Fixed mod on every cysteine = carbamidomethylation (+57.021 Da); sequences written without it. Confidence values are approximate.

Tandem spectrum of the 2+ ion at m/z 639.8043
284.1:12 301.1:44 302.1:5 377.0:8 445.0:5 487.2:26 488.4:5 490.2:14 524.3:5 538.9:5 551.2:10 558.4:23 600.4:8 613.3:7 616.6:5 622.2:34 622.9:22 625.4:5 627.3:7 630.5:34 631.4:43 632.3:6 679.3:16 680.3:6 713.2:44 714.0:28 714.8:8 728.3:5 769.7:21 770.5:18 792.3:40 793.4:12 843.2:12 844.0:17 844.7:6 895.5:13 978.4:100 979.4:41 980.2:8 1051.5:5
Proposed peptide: YHWLQNFDR (prob. 0.99)
Calculated monoisotopic mass: 1277.5942 Da | Precursor error: -0.1 ppm | Intensity explained: 51% | Cleavages seen: 5 of 8 | From protein: 1,4-alpha-glucan branching enzyme (KP509_17G017100, A0A8T2SVY4) | Residues: 718-726 | Organism: Ceratopteris richardii
Annotated peaks:
mz,ion
978.4,y7
301.1,b2
979.4,y7+i
792.3,y6
630.5,precursor-H2O^2
487.2,b3
558.4,y8^2
679.3,y5
793.4,y6+i
551.2,y4
600.4,b4
680.3,y5+i
488.4,b3+i
728.3,b5

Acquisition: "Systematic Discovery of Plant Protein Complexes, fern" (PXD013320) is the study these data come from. The sample analysed here came from Ceratopteris richardii. Experimental condition: run type: fraction series; material: frond extract; extract: native extract, size exclusion chromatography. The protease used was trypsin. Tandem mass spectra were obtained on Orbitrap Fusion. MS2 resolution: low (0.5 m/z tolerance).